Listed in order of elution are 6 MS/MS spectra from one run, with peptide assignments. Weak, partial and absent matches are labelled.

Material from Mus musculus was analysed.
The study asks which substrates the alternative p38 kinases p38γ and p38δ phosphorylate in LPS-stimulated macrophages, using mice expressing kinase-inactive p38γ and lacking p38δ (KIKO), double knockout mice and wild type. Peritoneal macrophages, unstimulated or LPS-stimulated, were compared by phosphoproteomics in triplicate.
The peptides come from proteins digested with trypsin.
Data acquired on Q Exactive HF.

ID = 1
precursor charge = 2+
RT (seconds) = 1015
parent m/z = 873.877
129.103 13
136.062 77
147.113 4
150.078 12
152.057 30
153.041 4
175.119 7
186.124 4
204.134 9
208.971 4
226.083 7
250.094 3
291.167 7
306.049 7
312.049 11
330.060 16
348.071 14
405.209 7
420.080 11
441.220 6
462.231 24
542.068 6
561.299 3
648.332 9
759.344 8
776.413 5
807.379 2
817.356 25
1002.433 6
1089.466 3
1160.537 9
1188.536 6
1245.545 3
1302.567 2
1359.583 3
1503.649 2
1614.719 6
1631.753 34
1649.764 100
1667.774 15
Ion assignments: y1-H2O (129.10), y1 (147.11), y2-H2O (186.12), y2 (204.13), y3 (291.17), y5 (405.21), b4-H3PO4 (441.22), y6 (462.23), y7 (561.30), y8 (648.33)
Top hit: RTNS[Phospho]TGGSSGNSVGGGSGK (possible, 45%); RTNSTGGS[Phospho]SGNSVGGGSGK (unlikely, 15%); RTNSTGGSS[Phospho]GNSVGGGSGK (unlikely, 10%); RT[Phospho]NSTGGSSGNSVGGGSGK (unlikely, 10%)
The peaks do not settle the modification site.

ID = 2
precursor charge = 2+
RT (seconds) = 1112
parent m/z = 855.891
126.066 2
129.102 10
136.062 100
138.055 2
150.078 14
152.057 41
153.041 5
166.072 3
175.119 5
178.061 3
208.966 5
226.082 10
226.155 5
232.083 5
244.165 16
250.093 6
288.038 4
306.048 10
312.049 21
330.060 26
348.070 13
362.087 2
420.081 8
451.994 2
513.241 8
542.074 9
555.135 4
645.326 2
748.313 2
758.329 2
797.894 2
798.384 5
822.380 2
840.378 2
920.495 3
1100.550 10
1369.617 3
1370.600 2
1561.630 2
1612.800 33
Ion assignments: y1-H2O (129.10), y2-H2O (226.16), y2 (244.17), b7-H3PO4 (513.24), y6 (645.33), y15(2+) (748.31), b10-H3PO4 (840.38), y10 (1100.55), b15-H3PO4 (1369.62)
Top hit: KSGGGGS[Phospho]PETKSDQAPK (likely, 80%); KS[Phospho]GGGGSPETKSDQAPK (unlikely, 10%)
The peaks do not settle the modification site.

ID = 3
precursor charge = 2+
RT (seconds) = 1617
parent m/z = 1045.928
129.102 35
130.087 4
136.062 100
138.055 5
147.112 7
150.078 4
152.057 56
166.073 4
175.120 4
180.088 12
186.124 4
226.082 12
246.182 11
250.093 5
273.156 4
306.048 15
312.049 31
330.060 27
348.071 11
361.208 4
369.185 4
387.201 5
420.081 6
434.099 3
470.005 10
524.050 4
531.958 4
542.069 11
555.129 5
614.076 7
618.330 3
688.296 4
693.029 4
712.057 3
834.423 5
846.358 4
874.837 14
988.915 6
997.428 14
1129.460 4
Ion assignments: y1-H2O (129.10), y1-NH3 (130.09), y1 (147.11), y2 (246.18), b3 (273.16), y3 (361.21), b4-H2O (369.19), b4 (387.20), y7 (834.42), b8 (846.36)
Top hit: SGKNSQEDS[Phospho]EDSEEKDVK (probable, 85%)

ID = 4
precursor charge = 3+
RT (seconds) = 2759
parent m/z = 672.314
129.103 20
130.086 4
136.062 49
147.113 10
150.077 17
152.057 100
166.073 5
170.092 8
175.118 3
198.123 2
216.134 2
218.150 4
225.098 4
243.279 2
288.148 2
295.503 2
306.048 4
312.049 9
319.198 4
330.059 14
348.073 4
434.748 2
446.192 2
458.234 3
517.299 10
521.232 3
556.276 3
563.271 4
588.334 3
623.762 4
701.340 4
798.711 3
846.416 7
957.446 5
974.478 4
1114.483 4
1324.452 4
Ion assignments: y1-H2O (129.10), y1-NH3 (130.09), y1 (147.11), b2-H2O (198.12), b2 (216.13), y2 (218.15), y3 (319.20), y5 (517.30), b9(2+) (521.23), y10(2+) (556.28), y6 (588.33), y8 (846.42), y9-NH3 (957.45), y9 (974.48)
Top hit: KSHSS[Phospho]PSLHQEEAPTTAK (possible, 55%); KSHS[Phospho]SPSLHQEEAPTTAK (unlikely, 25%); KSHSSPS[Phospho]LHQEEAPTTAK (unlikely, 15%)
The peaks do not settle the modification site.

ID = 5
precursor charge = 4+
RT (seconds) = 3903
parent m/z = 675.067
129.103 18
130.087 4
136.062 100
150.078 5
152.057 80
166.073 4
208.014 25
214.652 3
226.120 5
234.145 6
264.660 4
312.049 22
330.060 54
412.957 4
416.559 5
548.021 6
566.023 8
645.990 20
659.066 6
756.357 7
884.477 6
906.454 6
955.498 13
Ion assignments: y1-H2O (129.10), y1-NH3 (130.09), y2 (234.15), y8 (906.45), b9 (955.50)
Top hit: KTARPNSEAPLS[Phospho]GSEDADDSNKLSK (unlikely, 25%); KTARPNSEAPLSGS[Phospho]EDADDSNKLSK (unlikely, 25%); KTARPNSEAPLSGSEDADDS[Phospho]NKLSK (unlikely, 5%)
The peaks do not settle the modification site.

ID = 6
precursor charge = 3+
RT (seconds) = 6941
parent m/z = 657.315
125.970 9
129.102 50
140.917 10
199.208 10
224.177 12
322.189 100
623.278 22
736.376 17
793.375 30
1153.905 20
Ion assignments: b2-H2O (224.18), y2 (322.19), y5 (623.28), y6 (736.38), y7 (793.38)
Top hit: KLEPAS[Phospho]KEDVGLEGDFR (probable, 90%)